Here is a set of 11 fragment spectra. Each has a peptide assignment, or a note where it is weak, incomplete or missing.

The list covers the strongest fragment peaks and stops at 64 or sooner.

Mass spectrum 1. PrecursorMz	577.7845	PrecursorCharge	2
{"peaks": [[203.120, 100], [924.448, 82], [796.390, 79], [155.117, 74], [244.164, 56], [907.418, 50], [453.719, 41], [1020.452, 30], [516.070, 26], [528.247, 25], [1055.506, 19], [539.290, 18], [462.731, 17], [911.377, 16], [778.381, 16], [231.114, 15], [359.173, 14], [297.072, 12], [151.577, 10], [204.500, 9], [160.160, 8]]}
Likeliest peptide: VMQEQGTHPK (confidence 99%)
Calculated monoisotopic mass: 1153.5550 Da
Backbone bonds with an ion: 5 of 9
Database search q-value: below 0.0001
Fragment assignments: 244.164 y2, 539.290 y5, 796.390 y7, 924.448 y8, 462.731 y8^2, 528.247 y9^2, 231.114 b2, 359.173 b3, 778.381 y7-H2O, 907.418 y8-NH3, 453.719 y8-H2O^2, 203.120 a2

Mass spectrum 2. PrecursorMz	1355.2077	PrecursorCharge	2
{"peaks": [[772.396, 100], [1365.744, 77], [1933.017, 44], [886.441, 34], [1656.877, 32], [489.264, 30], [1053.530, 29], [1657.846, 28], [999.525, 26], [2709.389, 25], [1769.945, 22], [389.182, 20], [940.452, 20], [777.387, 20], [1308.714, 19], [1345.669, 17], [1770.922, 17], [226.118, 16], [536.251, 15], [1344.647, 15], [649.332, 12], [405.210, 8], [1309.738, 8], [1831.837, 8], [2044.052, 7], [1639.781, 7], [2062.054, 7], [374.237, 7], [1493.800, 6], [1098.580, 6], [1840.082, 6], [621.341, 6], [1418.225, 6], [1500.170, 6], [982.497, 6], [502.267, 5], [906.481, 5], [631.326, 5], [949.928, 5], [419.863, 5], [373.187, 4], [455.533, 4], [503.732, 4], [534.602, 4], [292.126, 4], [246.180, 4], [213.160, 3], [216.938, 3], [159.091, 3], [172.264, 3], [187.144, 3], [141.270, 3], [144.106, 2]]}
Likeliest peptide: FPQYLQYLYQGPIVLNPWDQVK (confidence 99%)
Calculated monoisotopic mass: 2708.4003 Da
Backbone bonds with an ion: 16 of 21
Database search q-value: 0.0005
Fragment assignments: 246.180 y2, 374.237 y3, 489.264 y4, 772.396 y6, 886.441 y7, 999.525 y8, 1098.580 y9, 1308.714 y11, 1365.744 y12, 1493.800 y13, 1656.877 y14, 1769.945 y15, 1933.017 y16, 373.187 b3, 536.251 b4, 649.332 b5, 777.387 b6, 940.452 b7, 1053.530 b8, 1344.647 b10, 982.497 y8-NH3, 2044.052 y17-NH3, 631.326 b5-H2O, 2709.389 p, 213.160 IV internal, 226.118 PQ internal, 292.126 QY internal, 389.182 PQY internal, 405.210 QYL internal, 502.267 PQYL internal, 159.091 Imm-W

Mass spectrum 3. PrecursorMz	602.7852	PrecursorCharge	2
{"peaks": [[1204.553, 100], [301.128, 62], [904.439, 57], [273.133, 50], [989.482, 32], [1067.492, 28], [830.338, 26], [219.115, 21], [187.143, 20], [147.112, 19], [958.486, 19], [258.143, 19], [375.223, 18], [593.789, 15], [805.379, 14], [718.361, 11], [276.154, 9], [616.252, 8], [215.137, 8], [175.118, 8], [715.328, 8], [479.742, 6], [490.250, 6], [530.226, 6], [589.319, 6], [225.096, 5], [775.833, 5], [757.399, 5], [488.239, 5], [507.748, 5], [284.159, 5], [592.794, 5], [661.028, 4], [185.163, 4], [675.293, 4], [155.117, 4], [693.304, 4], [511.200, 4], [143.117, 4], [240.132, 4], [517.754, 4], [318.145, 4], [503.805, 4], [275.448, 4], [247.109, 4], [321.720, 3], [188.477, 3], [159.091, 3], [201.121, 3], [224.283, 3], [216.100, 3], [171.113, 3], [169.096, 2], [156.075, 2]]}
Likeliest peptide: HYWEVDVEK (confidence 99%)
Calculated monoisotopic mass: 1203.5560 Da
Backbone bonds with an ion: 8 of 8
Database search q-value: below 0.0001
Fragment assignments: 147.112 y1, 276.154 y2, 375.223 y3, 490.250 y4, 589.319 y5, 718.361 y6, 904.439 y7, 1067.492 y8, 301.128 b2, 616.252 b4, 715.328 b5, 830.338 b6, 258.143 y2-H2O, 273.133 a2, 1204.553 p, 530.226 WEVD internal, 159.091 Imm-W

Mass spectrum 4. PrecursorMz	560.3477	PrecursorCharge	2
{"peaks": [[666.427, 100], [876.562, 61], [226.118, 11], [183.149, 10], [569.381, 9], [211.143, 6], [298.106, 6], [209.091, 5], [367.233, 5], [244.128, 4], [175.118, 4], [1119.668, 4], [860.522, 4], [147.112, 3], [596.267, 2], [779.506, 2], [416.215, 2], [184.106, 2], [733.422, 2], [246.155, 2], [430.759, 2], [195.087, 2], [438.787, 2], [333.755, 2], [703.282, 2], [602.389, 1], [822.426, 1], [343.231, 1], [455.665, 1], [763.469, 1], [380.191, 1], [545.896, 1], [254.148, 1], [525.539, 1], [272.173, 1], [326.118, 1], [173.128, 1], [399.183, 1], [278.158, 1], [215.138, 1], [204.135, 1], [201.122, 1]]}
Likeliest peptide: DKPLPPLLAR (confidence 99%)
Calculated monoisotopic mass: 1118.6812 Da
Backbone bonds with an ion: 6 of 9
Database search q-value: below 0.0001
Fragment assignments: 175.118 y1, 246.155 y2, 569.381 y5, 666.427 y6, 779.506 y7, 876.562 y8, 438.787 y8^2, 244.128 b2, 226.118 b2-H2O, 183.149 PL-CO internal, 211.143 PL internal

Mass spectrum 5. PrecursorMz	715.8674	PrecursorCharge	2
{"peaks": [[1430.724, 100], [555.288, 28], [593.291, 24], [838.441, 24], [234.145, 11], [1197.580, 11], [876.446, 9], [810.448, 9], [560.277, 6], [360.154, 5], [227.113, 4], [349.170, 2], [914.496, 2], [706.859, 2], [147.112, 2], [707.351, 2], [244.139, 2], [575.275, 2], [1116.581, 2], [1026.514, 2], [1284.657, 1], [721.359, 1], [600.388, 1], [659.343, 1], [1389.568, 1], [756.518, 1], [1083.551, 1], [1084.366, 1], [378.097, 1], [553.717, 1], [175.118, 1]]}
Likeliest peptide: SRPVDPSVPFDSK (confidence 99%)
Calculated monoisotopic mass: 1429.7201 Da
Backbone bonds with an ion: 6 of 12
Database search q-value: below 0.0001
Fragment assignments: 147.112 y1, 234.145 y2, 349.170 y3, 593.291 y5, 876.446 y8, 244.139 b2, 555.288 b5, 838.441 b8, 1197.580 b11, 575.275 y5-H2O, 227.113 b2-NH3, 721.359 b7-H2O, 810.448 a8, 706.859 p-H2O^2, 707.351 p-NH3^2, 1430.724 p, 360.154 PFD internal

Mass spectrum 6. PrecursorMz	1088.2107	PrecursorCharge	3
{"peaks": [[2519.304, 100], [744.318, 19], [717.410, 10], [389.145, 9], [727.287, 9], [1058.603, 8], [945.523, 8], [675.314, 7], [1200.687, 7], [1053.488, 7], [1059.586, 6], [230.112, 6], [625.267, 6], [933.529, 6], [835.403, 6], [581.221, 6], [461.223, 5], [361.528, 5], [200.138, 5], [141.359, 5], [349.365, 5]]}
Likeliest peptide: SENNGLEPPDMPSPILQNEAALEVLQESIK (confidence 60%)
Fragment assignments: 717.410 y6, 945.523 y8, 1058.603 y9, 1200.687 y11, 2519.304 y23, 744.318 b7, 727.287 b7-NH3, 625.267 PPDMPS internal

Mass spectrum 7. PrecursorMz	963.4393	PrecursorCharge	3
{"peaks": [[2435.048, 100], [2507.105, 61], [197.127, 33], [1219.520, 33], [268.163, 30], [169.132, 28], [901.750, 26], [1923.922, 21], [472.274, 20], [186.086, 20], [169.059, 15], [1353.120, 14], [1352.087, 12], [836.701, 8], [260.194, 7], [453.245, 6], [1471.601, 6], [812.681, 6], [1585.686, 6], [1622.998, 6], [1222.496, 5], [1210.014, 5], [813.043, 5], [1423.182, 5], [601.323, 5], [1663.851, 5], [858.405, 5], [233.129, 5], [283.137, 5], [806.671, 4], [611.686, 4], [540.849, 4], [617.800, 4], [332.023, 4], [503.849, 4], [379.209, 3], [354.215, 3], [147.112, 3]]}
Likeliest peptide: GQPVAPYNTTQFLMDDHDQEEPDLK (confidence 90%)
Calculated monoisotopic mass: 2887.2971 Da
Backbone bonds with an ion: 10 of 24
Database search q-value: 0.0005
Fragment assignments: 147.112 y1, 260.194 y2, 472.274 y4, 601.323 y5, 858.405 y7, 1471.601 y12, 2507.105 y21, 186.086 b2, 283.137 b3, 453.245 b5, 1210.014 y20-NH3^2, 169.059 b2-NH3, 268.163 PVA internal

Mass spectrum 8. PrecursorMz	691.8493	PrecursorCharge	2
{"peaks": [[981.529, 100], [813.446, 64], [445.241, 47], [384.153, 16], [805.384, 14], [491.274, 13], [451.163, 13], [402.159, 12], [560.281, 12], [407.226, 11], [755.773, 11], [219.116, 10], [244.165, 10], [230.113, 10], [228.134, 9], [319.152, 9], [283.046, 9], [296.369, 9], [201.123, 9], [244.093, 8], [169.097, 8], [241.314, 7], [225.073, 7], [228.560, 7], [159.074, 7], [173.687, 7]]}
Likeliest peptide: GEGGTPAPASLPGGSK (confidence 90%)
Calculated monoisotopic mass: 1381.6838 Da
Backbone bonds with an ion: 4 of 15
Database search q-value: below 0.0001
Fragment assignments: 445.241 y5, 813.446 y9, 407.226 y9^2, 981.529 y11, 491.274 y11^2, 244.093 b3, 402.159 b5, 384.153 b5-H2O, 159.074 a2, 169.097 PA internal, 201.123 SL internal

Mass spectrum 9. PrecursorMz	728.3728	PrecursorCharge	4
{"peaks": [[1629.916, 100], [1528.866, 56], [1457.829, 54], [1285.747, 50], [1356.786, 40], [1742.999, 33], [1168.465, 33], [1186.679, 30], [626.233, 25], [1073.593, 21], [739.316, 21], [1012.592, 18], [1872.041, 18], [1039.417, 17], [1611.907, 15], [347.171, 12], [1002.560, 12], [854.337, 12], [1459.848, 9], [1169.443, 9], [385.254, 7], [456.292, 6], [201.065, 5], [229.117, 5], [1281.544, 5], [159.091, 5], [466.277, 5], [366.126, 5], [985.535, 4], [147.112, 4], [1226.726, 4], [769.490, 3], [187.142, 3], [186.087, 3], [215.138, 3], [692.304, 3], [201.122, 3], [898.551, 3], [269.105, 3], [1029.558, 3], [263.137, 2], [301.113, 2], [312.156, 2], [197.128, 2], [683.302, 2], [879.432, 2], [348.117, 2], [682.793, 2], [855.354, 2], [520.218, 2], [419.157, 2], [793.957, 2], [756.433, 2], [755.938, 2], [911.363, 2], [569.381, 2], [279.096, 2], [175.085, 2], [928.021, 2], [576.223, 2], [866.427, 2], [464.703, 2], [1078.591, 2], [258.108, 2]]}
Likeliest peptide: HMDGGQIDGQEITATAVLAPWPRPPPR (confidence 99%)
Calculated monoisotopic mass: 2909.4606 Da
Backbone bonds with an ion: 16 of 26
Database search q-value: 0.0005
Fragment assignments: 466.277 y4, 1002.560 y8, 1073.593 y9, 1186.679 y10, 1285.747 y11, 1356.786 y12, 1457.829 y13, 1528.866 y14, 1629.916 y15, 1742.999 y16, 1872.041 y17, 269.105 b2, 626.233 b6, 739.316 b7, 854.337 b8, 911.363 b9, 1039.417 b10, 520.218 b10^2, 1168.465 b11, 1281.544 b12, 985.535 y8-NH3, 755.938 y14-H2O^2, 1611.907 y15-H2O, 419.157 b8-NH3^2, 576.223 b11-NH3^2, 682.793 b13-H2O^2, 186.087 GQ internal, 187.142 IT-CO internal, 197.128 IT-H2O internal, 201.122 ID-CO internal, 215.138 IT internal, 229.117 ID internal, 258.108 QE internal, 301.113 DGQ internal, 159.091 Imm-W, 756.433 y14-H2O^2 M+1

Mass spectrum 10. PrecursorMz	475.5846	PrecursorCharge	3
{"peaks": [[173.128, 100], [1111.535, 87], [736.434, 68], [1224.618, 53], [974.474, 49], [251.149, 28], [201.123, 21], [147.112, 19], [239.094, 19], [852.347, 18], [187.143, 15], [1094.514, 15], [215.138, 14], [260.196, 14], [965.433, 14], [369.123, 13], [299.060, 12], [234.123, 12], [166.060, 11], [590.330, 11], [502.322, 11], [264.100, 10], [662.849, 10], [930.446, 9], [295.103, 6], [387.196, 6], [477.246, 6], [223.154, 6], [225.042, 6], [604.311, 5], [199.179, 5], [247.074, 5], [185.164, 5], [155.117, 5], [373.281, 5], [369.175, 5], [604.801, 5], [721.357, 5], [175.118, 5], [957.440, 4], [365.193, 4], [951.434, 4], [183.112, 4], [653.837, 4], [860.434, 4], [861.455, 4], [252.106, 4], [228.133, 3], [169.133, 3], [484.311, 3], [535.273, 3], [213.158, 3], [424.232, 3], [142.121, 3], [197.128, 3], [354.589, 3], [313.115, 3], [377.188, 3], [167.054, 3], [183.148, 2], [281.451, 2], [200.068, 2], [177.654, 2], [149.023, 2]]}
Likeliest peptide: TVIHNDNEELIK (confidence 99%)
Calculated monoisotopic mass: 1423.7307 Da
Backbone bonds with an ion: 8 of 11
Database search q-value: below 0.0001
Fragment assignments: 147.112 y1, 260.196 y2, 373.281 y3, 187.143 y3^2, 502.322 y4, 860.434 y7, 974.474 y8, 1111.535 y9, 1224.618 y10, 201.123 b2, 484.311 y4-H2O, 957.440 y8-NH3, 1094.514 y9-NH3, 653.837 y11-NH3^2, 183.112 b2-H2O, 173.128 a2, 185.164 VI-CO internal, 213.158 VI internal, 223.154 IH-CO internal, 251.149 IH internal, 252.106 HN internal, 365.193 IHN internal

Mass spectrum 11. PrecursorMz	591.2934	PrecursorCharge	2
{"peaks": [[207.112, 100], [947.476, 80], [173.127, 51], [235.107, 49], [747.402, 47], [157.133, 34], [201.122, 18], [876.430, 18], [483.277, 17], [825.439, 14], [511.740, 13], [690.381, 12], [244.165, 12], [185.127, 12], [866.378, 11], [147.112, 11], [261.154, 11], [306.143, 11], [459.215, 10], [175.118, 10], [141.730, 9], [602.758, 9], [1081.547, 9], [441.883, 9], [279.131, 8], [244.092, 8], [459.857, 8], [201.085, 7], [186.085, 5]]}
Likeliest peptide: SFAEGQTSINK (confidence 99%)
Calculated monoisotopic mass: 1180.5724 Da
Backbone bonds with an ion: 6 of 10
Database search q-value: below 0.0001
Fragment assignments: 147.112 y1, 261.154 y2, 690.381 y6, 747.402 y7, 876.430 y8, 947.476 y9, 235.107 b2, 306.143 b3, 207.112 a2, 173.127 SI-CO internal, 186.085 GQ internal, 201.085 AE internal, 201.122 SI internal

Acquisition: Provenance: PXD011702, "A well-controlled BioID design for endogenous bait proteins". The sample was taken from Homo sapiens. HCT116 cells, doxorubicin 1 µM and biotin 50 µM for 24 h, RIPA lysis, streptavidin bead enrichment of biotinylated proteins, on-bead trypsin digestion, label-free LC-MS/MS on Q Exactive (HCD). Cleaved with trypsin. Mass spectrometer: Q Exactive. These are deconvoluted peaks, so an ion of higher charge, the precursor included, can appear at its 1+ m/z.